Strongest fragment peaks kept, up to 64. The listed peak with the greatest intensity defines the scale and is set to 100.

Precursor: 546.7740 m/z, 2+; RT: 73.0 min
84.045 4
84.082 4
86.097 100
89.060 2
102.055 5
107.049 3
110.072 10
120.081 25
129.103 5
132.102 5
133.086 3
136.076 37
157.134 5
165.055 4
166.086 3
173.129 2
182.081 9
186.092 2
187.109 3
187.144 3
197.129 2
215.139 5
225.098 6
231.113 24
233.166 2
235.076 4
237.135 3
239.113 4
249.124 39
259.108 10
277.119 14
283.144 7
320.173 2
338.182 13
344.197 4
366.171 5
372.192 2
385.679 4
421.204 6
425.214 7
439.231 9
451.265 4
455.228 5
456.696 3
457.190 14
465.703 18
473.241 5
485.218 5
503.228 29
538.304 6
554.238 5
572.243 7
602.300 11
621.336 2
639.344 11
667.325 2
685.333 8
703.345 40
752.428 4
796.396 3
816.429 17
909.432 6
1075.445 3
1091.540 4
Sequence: EFITVHSM(+15.99)L (confident)
Precursor mass error: +1.2 ppm | Backbone bonds with an ion: 6 of 8 | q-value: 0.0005 | Source protein: Transforming growth factor-beta receptor-associated protein 1 (TGFBRAP1, Q8WUH2) | Protein's organism: Homo sapiens | Measured neutral mass: 1091.533 Da
Annotation: immonium L/I = 86.097, y6 = 703.345, a2 = 249.124, y4 = 503.228, immonium F = 120.081, y7 = 816.429, b2 = 277.119, int TVH = 338.182, y5 = 602.300, y6-64 = 639.344, immonium H = 110.072, b2-18 = 259.108, y4-64 = 439.231, y6-18 = 685.333, int TVHS = 425.214, int HS = 225.098, y1 = 132.102, y2-64 = 215.139, b4-18 = 473.241, y4-18 = 485.218, a1 = 102.055, y3 = 366.171, immonium E-18 = 84.045, y7-64 = 752.428, int ITVH = 451.265, int SM(+15.99) = 235.076, b7-18 = 796.396, int VH = 237.135, int TVH-18 = 320.173, b3-18 = 372.192

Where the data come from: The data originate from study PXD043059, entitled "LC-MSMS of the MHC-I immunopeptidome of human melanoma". The sample was taken from Homo sapiens. Recorded for this sample: extract: MHC class I immunoprecipitated peptides. The peptides were analyzed without enzymatic digestion. Instrument for these spectra: orbitrap.